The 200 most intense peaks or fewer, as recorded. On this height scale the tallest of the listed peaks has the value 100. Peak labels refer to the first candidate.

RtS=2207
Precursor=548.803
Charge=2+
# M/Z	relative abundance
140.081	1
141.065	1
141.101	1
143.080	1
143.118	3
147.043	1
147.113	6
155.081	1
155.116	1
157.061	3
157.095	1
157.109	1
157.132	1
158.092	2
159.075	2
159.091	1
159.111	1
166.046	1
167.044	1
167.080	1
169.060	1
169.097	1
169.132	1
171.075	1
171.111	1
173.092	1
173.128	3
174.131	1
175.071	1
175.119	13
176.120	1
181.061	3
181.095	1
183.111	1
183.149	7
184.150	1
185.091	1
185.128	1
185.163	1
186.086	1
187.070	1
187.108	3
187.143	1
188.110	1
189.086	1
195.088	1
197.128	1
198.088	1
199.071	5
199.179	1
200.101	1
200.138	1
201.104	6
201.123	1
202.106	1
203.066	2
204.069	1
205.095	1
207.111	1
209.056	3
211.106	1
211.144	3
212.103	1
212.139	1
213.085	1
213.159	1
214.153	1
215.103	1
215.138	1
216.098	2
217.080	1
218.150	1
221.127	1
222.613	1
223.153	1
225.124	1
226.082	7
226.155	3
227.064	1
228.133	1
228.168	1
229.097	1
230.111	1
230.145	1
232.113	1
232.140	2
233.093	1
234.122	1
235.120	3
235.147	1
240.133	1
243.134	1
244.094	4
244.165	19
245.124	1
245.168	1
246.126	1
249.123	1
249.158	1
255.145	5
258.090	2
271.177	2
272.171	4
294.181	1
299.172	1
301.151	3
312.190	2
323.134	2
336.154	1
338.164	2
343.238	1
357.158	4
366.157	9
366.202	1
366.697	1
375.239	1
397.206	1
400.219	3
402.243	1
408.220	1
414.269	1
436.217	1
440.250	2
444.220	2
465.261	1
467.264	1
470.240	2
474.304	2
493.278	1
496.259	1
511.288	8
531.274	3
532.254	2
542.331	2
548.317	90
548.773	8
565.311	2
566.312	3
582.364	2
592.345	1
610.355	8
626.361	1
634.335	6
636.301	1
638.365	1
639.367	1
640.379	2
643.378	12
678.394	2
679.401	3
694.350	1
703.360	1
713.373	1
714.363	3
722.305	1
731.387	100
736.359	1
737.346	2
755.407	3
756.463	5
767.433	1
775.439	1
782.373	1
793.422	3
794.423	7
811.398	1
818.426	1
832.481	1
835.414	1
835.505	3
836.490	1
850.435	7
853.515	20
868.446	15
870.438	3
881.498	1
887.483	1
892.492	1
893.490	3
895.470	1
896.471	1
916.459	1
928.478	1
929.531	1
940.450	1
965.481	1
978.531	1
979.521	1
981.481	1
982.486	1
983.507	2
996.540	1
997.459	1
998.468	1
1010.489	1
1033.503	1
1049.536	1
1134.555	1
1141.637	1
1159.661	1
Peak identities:
- 147.113: y1
- 244.165: y2
- 343.238: y3
- 414.269: y4
- 542.331: y5
- 643.378: y6
- 756.463: y7
- 853.515: y8
- 244.094: b2
- 226.155: y2-H2O
- 835.505: y8-H2O
- 836.490: y8-NH3
- 226.082: b2-H2O
- 227.064: b2-NH3
- 323.134: b3-H2O
- 436.217: b4-H2O
- 736.359: b7-H2O
- 737.346: b7-NH3
- 216.098: a2
- 294.181: internal PLT-H2O
- 299.172: internal QAV
- 301.151: internal TQA
- 312.190: internal PLT
- 400.219: internal TQAV
- 440.250: internal PLTQ
- 511.288: internal PLTQA
- 610.355: internal PLTQAV
- 245.168: y2 M+1
Assignment: ENPLTQAVPK (0.99)
Modifications: none
Calculated monoisotopic mass: 1095.5924 Da
Share of listed intensity explained: 21%
From protein: Complement component C7 (C7, P10643)
Residues: 692-701
Taxon: Homo sapiens
Residues whose order the peaks leave open: E1-N2
Probable co-eluting peptide: LSEGVTISYK, charge 2, m/z 548.80; its peaks: b2 201.123, y3 397.206, y7 767.433, y8 896.471, y9 983.507

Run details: Taxonomy: Homo sapiens. The sample: material: laser-microdissected glomeruli (FFPE kidney biopsy); clinical group: dense deposit disease. The protein sample was treated with trypsin for digestion.